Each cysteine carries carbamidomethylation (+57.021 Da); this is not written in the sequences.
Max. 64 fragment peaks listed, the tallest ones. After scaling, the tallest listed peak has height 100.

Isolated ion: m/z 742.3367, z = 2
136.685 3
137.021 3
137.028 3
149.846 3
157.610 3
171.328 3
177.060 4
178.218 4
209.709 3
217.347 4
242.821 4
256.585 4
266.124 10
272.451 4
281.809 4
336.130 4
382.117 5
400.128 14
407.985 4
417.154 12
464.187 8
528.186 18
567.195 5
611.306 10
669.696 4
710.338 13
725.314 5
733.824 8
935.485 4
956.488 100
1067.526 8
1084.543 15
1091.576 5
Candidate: M[Oxidation]DHQPNQLSGGQR, 90%
Formula: C58H94N22O22S | Theoretical neutral mass: 1482.6634 Da | Explained intensity: 71% | Cleavages seen: 3 of 12 | Protein: ABC transporter related (Fjoh_5001, A5F9X3) | Observed mass: 1482.659 Da | Order taken from the database: M1-D2, P5-R13
Annotated peaks: 266.124 is HQ internal | 336.130 is b(3)-CH4SO | 382.117 is b(3)-H2O | 400.128 is b(3) | 464.187 is b(4)-CH4SO | 528.186 is b(4) | 611.306 is y(11)^2 | 710.338 is precursor-CH4SO^2 | 733.824 is precursor-NH3^2 | 956.488 is y(9) | 1067.526 is y(10)-NH3 | 1084.543 is y(10)

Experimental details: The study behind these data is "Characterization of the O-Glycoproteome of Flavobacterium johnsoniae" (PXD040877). The biological source of the sample is Flavobacterium johnsoniae UW101. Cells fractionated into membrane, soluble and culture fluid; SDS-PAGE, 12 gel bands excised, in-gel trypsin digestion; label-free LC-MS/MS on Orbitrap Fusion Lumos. Sample conditions: strain: UW101; extract: SDS-PAGE gel bands, trypsin digest. Protein cleavage by trypsin. Instrument for these spectra: Orbitrap Fusion Lumos.